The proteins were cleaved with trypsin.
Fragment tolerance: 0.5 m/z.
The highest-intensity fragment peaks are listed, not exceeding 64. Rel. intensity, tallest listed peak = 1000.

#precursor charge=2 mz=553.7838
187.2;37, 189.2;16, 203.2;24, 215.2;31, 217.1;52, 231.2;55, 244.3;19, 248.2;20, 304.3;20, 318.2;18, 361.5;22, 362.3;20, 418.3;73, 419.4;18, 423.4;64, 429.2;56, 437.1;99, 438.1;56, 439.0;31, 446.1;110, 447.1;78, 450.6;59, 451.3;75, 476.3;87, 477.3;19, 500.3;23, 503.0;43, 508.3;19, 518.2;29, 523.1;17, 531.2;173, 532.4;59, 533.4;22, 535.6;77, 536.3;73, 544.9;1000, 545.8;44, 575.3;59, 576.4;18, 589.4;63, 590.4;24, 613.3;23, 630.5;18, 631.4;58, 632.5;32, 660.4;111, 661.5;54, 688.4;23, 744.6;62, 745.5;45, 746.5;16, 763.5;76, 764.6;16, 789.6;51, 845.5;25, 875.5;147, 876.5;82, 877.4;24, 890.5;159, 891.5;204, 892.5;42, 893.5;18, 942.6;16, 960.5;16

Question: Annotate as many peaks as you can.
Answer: 248.2 y2; 476.3 y4; 589.4 y5; 660.4 y6; 789.6 y7; 890.5 y8; 446.1 y8(2+); 217.1 b2; 518.2 b5; 631.4 b6; 231.2 y2-17; 429.2 b4-18; 613.3 b6-18; 189.2 a2; 544.9 precursor-18(2+); 477.3 y4+i; 590.4 y5+i; 632.5 b6+i; 661.5 y6+i

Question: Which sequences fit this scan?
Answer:
1) TDTEAIDLTK - confident

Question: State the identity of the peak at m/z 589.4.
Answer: m/z: 589.4 | Ion: y5 | Description: the last 5 residues (IDLTK), charge 1+